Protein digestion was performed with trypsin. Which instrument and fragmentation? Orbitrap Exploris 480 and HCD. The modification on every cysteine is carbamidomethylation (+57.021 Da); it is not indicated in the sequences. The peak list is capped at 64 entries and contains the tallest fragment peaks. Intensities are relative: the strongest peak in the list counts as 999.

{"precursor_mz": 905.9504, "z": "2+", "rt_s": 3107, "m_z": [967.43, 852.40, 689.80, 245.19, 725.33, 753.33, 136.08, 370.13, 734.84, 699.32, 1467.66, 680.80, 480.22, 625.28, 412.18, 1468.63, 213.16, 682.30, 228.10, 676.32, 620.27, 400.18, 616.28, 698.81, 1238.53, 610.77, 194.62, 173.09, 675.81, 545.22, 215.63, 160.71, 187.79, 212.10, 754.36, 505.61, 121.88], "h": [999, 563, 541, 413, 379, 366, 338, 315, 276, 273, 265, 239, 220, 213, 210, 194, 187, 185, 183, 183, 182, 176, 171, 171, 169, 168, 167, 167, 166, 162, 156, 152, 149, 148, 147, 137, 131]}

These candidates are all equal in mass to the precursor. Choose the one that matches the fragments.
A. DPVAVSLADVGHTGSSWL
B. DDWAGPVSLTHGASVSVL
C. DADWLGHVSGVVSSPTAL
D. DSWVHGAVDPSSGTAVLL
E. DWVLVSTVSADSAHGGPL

D: DSWVHGAVDPSSGTAVLL.

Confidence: 99%
Interpreted peaks:
* 245.19 = y2
* 625.28 = b5
* 682.30 = b6
* 753.33 = b7
* 852.40 = b8
* 967.43 = b9
* 1238.53 = b12
* 698.81 = b14^2+
* 1467.66 = b15
* 610.77 = b12-H2O^2+
* 689.80 = b14-H2O^2+
* 725.33 = b15-H2O^2+
* 173.09 = internal TA
* 213.16 = internal VL